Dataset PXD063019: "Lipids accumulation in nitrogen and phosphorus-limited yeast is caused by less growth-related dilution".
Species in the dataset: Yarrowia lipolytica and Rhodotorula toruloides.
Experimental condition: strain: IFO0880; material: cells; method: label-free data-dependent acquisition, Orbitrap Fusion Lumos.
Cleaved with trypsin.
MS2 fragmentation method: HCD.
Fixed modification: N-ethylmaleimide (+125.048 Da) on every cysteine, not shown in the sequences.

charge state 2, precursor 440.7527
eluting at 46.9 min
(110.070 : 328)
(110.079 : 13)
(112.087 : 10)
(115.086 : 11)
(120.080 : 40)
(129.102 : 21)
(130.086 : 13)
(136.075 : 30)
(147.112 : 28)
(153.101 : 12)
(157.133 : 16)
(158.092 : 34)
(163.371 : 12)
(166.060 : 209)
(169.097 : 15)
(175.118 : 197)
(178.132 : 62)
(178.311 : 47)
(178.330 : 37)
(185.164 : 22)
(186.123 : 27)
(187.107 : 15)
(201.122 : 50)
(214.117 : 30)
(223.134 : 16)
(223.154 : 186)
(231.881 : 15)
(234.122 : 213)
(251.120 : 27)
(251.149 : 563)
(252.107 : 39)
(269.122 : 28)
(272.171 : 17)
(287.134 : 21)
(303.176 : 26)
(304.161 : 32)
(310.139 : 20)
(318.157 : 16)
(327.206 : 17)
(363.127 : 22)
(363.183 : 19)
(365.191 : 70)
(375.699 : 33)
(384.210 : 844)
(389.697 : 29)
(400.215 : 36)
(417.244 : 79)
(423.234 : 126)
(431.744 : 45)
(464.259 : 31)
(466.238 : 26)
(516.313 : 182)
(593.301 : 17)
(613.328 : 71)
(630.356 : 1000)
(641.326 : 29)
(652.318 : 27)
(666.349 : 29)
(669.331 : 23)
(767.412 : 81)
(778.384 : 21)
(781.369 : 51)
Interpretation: LHNVLER
Confidence in the match: near certain, 99%
Calculated monoisotopic mass: 879.4926 Da | Precursor error: -2.0 ppm | Explained intensity: 73% | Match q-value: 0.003 | Cleavage: one end was not made by the enzyme | Stretches of unproven order: none
Peak assignments:
630.356  y5
384.210  y6^2+
251.149  b2
110.070  immonium H
175.118  y1
223.154  a2
516.313  y4
767.412  y6
417.244  y3
613.328  y5-NH3
365.191  b3
431.744  p-H2O^2+
252.107  HN internal
400.215  y3-NH3
158.092  y1-NH3
375.699  y6-NH3^2+
304.161  y2
464.259  b4
214.117  NV internal
186.123  NV-CO internal
287.134  y2-NH3
112.087  immonium R-NH3